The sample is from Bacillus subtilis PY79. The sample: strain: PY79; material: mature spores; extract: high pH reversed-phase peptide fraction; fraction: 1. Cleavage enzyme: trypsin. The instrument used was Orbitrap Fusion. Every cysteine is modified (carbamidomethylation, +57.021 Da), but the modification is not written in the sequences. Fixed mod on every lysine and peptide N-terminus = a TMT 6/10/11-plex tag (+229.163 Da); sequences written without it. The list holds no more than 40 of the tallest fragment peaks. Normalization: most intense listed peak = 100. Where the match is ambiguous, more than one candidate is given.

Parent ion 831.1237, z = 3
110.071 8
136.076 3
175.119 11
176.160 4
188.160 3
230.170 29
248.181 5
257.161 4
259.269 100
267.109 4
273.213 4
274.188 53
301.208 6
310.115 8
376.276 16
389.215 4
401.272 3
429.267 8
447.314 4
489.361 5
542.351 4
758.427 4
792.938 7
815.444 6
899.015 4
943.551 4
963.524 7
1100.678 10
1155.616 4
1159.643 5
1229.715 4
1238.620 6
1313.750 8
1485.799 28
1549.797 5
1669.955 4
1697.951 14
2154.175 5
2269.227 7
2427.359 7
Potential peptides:
1. AQISEM(ox)KDGDVLVLEN(deam)VR [90%]
Modifications: oxidation on M6 and deamidation on N16 | Chemical formula: C101[13C]8H185N25[15N]2O36S | Matched intensity: 45% | Backbone bonds with an ion: 8 of 17 | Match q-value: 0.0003 | From protein: Phosphoglycerate kinase (pgk, P40924) | Protein positions: 101-118 | Taxon: Bacillus subtilis | Precursor neutral mass: 2490.349 Da
Interpreted peaks: y1 = 175.119; y2 = 274.188; y3 = 389.215; b1 = 301.208; b2 = 429.267; b3 = 542.351; b5 = 758.427; b10 = 1549.797; y2-NH3 = 257.161; b8-CH4SO = 1313.750; b10-CH4SO = 1485.799; b12-CH4SO = 1697.951; b16-CH4SO = 2154.175; a1 = 273.213; a2 = 401.272; whole tag = 230.170